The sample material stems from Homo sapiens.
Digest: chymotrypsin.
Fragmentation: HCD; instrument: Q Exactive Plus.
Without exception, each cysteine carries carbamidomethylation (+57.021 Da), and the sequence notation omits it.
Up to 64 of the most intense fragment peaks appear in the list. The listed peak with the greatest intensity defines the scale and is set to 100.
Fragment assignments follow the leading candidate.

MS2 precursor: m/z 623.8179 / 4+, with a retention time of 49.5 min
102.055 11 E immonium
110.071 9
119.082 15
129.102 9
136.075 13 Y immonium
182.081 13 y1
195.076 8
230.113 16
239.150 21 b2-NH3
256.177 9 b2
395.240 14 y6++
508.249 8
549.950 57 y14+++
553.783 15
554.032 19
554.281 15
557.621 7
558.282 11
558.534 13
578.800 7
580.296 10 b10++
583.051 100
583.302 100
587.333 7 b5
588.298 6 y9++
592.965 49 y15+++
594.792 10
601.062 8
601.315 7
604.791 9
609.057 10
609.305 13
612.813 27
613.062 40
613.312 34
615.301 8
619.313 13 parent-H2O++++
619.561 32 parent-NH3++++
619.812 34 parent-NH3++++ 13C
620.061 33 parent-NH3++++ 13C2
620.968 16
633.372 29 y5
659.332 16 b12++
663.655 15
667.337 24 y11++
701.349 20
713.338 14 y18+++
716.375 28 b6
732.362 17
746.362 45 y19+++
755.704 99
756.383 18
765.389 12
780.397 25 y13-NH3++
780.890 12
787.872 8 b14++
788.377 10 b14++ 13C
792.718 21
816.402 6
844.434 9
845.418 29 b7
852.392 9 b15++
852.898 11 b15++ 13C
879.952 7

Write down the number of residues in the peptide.
Its length is 21 residues.

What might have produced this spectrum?
- VRVTMEEASRGTPCERPVRVY [high]

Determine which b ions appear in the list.
b2, b5, b6, b7, b10, b12, b14 and b15.

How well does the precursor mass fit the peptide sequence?
The deviation from the calculated m/z of 623.8179 is 0.0 ppm.

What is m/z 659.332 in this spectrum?
The ion b12++ gives the peak at m/z 659.332; it corresponds to the first 12 residues (VRVTMEEASRGT), charge 2+.

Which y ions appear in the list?
y1, y5, y6, y9, y11, y14, y15, y18 and y19.